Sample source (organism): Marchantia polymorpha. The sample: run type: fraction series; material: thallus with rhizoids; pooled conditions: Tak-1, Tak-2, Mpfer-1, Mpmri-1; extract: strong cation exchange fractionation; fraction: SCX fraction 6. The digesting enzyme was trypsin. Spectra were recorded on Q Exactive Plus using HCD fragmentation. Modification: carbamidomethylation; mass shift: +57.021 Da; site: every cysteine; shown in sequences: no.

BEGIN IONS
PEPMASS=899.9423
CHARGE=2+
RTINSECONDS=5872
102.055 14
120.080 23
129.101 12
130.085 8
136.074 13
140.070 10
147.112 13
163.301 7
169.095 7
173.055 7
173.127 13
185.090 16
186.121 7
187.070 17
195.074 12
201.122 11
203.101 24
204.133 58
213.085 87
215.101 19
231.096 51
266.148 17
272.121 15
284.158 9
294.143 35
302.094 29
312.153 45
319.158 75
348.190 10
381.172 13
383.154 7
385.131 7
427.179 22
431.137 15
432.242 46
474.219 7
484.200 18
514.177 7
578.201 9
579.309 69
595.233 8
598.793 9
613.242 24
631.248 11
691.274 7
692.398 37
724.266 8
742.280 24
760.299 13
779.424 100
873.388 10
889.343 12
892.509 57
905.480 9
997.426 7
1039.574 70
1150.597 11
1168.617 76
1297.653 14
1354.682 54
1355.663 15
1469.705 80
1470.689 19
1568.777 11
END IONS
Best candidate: ETVDGEEFLSLFIDGK
Confidence: confident
Modifications: none
Chemical formula: C81H123N17O29
Calculated mass: 1797.8673 Da
Matched intensity: 83%
Observed mass: 1797.870 Da
Stretches of unproven order: E1-T2
Explained peaks: 147.112 -> y(1) | 204.133 -> y(2) | 319.158 -> y(3) | 432.242 -> y(4) | 579.309 -> y(5) | 692.398 -> y(6) | 779.424 -> y(7) | 892.509 -> y(8) | 1039.574 -> y(9) | 1168.617 -> y(10) | 1297.653 -> y(11) | 1354.682 -> y(12) | 1469.705 -> y(13) | 1568.777 -> y(14) | 231.096 -> b(2) | 631.248 -> b(6) | 760.299 -> b(7) | 129.101 -> y(1)-H2O | 130.085 -> y(1)-NH3 | 186.121 -> y(2)-H2O | 1150.597 -> y(10)-H2O | 213.085 -> b(2)-H2O | 312.153 -> b(3)-H2O | 427.179 -> b(4)-H2O | 484.200 -> b(5)-H2O | 613.242 -> b(6)-H2O | 742.280 -> b(7)-H2O | 889.343 -> b(8)-H2O | 102.055 -> a(1) | 203.101 -> a(2) | 173.055 -> int DG | 173.127 -> int TV-CO | 187.070 -> int GE | 201.122 -> int TV | 215.101 -> int VD | 272.121 -> int VDG | 302.094 -> int DGE | 348.190 -> int FLS | 431.137 -> int DGEE | 120.080 -> F immonium